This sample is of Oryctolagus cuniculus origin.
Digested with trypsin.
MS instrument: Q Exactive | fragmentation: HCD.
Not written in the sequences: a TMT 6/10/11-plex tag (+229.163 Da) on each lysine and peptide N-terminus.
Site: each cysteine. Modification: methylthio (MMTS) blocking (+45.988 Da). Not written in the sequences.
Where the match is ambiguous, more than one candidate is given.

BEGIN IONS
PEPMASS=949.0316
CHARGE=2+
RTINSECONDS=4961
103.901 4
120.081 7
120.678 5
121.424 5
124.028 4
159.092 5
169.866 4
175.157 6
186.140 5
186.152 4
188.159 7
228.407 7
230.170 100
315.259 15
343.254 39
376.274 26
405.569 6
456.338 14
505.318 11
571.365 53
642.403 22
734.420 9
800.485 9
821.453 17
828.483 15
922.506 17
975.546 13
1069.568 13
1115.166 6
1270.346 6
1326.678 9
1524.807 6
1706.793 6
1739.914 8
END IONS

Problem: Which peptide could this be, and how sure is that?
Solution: LLDAWFTSTQEK
Assignment confidence: 0.99

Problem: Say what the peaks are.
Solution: [(120.081, "imm(F)"), (159.092, "imm(W)"), (230.170, "intact tag"), (315.259, "a1+"), (343.254, "b1+"), (376.274, "y1+"), (456.338, "b2+"), (505.318, "y2+"), (571.365, "b3+"), (642.403, "b4+"), (734.420, "y4+"), (800.485, "a5+"), (821.453, "y5+"), (828.483, "b5+"), (922.506, "y6+"), (975.546, "b6+"), (1069.568, "y7+"), (1326.678, "y9+")]